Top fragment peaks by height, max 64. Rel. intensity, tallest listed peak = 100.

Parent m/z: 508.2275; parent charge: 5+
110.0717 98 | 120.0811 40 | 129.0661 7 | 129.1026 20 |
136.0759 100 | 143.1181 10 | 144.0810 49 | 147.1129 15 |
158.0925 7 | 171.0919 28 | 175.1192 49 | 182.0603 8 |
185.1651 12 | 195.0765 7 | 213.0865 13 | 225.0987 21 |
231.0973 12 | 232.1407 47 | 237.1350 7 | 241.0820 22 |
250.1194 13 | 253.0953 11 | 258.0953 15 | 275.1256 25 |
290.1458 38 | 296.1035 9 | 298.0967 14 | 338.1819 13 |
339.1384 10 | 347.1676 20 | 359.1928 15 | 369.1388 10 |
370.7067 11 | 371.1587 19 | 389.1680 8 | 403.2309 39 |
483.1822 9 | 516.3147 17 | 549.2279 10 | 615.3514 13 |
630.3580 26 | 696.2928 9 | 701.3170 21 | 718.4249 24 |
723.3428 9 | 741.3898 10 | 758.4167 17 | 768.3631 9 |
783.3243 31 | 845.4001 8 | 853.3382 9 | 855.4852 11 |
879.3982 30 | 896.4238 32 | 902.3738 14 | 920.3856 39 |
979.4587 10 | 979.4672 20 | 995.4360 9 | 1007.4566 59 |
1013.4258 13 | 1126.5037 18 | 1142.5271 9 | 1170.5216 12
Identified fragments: 175.12 (y1) | 232.14 (y2) | 347.17 (y3) | 549.23 (y5) | 696.29 (y6) | 783.32 (y7) | 920.39 (y8) | 275.13 (b2) | 389.17 (b3) | 879.40 (b7) | 1007.46 (b8) | 1170.52 (b9) | 158.09 (y1-NH3) | 902.37 (y8-H2O) | 371.16 (b3-H2O) | 979.46 (a8) | 1142.53 (a9) | 225.10 (internal HS) | 237.14 (internal VH) | 110.07 (H immonium) | 120.08 (F immonium) | 136.08 (Y immonium)
Leading candidate: HHNPQHQQYANYVHSFSDDGR
Confidence: 99%
Alternatives: -
Calculated mass: 2536.1017 Da; Share of listed intensity explained: 50%; Backbone bonds with an ion: 12 of 20; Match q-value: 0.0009; Precursor neutral mass: 2536.101 Da; Stretches of unproven order: P4-Q7, A10-V13, S17-D18

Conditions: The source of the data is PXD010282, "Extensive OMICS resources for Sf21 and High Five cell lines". Species listed for the study: Spodoptera frugiperda and Trichoplusia ni. Sample conditions: strain: Sf21; material: cells; extract: tryptic peptides, high pH reversed-phase prefractionated; method: MaxQuant Andromeda peak list, HCD FTMS. Protein digestion was performed with trypsin. Peaks come from MaxQuant's processed lists, in which most multiply charged fragments are given as 1+.